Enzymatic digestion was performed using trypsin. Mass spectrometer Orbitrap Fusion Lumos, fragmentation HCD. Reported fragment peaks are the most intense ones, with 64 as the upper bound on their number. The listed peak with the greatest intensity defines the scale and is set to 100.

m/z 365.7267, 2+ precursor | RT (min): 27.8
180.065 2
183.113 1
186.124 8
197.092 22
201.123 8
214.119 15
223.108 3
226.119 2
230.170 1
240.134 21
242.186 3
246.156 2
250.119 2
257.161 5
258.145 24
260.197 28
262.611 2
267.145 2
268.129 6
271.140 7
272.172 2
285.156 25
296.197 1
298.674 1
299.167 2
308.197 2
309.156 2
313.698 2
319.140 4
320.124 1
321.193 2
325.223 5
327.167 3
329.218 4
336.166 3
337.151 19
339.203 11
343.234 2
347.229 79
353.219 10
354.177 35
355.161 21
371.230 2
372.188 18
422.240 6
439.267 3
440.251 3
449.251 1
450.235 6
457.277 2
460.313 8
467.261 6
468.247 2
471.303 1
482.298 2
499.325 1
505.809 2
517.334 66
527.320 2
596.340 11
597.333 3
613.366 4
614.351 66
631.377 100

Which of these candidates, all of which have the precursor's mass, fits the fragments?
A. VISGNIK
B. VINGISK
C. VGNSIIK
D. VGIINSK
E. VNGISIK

E - VNGISIK.

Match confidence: 0.98
Fragment matches:
183.113 internal IS-H2O
186.124 a2
197.092 b2-NH3
201.123 internal IS
214.119 b2
240.134 internal GIS-H2O
242.186 y2-H2O
258.145 internal GIS
260.197 y2
271.140 b3
285.156 internal NGI
329.218 y3-H2O
347.229 y3
371.230 internal GISI
372.188 internal NGIS
460.313 y4
499.325 y5-H2O
517.334 y5
613.366 y6-H2O
614.351 y6-NH3
631.377 y6